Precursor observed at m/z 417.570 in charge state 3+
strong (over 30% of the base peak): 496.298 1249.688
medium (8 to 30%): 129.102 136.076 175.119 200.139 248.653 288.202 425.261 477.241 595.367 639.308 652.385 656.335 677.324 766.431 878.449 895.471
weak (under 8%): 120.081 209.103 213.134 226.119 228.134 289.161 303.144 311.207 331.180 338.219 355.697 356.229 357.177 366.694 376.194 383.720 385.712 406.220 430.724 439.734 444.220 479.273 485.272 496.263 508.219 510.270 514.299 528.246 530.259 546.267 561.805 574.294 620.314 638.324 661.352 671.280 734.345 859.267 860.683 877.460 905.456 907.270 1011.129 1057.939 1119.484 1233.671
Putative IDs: {"KNIENGVAHIR": 0.99}
Chemical formula: C53H91N19O16
Order not fixed by the main ion series: N2-I3
What each peak is: 175.12 [y1+], 200.14 [NI-CO internal], 209.10 [AH internal], 213.13 [y3++], 226.12 [b2-NH3+], 228.13 [NI internal], 248.65 [y4++], 288.20 [y2+], 338.22 [b3-H2O+], 356.23 [b3+], 357.18 [NIE internal], 383.72 [y7++], 425.26 [y3+], 479.27 [y4-NH3+], 485.27 [b4+], 496.30 [y4+], 561.81 [y10++], 595.37 [y5+], 638.32 [b6-H2O+], 639.31 [b6-NH3+], 652.39 [y6+], 656.34 [b6+], 766.43 [y7+], 877.46 [y8-H2O+], 878.45 [y8-NH3+], 895.47 [y8+]

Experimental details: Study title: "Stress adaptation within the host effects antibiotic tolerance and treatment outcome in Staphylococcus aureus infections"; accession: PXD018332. The sample was taken from Staphylococcus aureus. The study asks how host-mediated stress (acidic pH, neutrophils, murine abscesses) and antibiotic treatment promote antibiotic-tolerant persisters in Staphylococcus aureus. Proteomics of insoluble protein fractions was used to link protein aggregation with dormancy and regrowth. The digesting enzyme was trypsin. The experiment used Q Exactive as its mass spectrometer.